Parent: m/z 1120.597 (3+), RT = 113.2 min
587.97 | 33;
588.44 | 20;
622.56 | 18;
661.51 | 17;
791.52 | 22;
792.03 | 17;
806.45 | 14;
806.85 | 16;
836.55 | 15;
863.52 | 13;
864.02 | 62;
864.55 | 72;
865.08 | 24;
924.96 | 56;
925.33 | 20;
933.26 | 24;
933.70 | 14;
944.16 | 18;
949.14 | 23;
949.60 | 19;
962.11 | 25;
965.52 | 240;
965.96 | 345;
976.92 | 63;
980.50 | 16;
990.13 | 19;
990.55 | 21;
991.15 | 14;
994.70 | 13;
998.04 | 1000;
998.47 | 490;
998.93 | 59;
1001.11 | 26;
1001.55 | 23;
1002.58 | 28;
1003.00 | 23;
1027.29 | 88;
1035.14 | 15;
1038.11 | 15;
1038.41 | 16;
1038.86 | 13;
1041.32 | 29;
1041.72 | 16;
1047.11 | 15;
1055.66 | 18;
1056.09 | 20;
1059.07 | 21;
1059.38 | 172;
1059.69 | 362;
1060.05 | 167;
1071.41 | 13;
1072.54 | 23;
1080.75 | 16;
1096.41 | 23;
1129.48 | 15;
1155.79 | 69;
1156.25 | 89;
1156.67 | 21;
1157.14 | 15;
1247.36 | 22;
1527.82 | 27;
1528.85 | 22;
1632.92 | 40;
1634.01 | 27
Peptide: (+304.21)-NGFIQSLK(+304.21)DDPSQSAN(+0.98)VLGEAQK(+304.21)
Match probability: 0.15
Close rivals: (+304.21)-NGFIQSLK(+304.21)DDPSQSANVLGEAQK(+304.21) with an M+1 precursor, 0.15; (+304.21)-NGFIQSLK(+304.21)DDPSQ(+0.98)SANVLGEAQK(+304.21), 0.10; (+304.21)-N(+0.98)GFIQSLK(+304.21)DDPSQSANVLGEAQK(+304.21), 0.05
Identified fragments (first sequence):
mz,ion
1156.25,b16++
864.55,b5
864.02,b10++

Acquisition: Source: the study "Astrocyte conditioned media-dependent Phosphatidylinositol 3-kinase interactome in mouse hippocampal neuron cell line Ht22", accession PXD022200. The material is from Mus musculus. Digested with trypsin. Acquired on Orbitrap Fusion with CID. Fragment masses are of low resolution, good to about 0.5 m/z.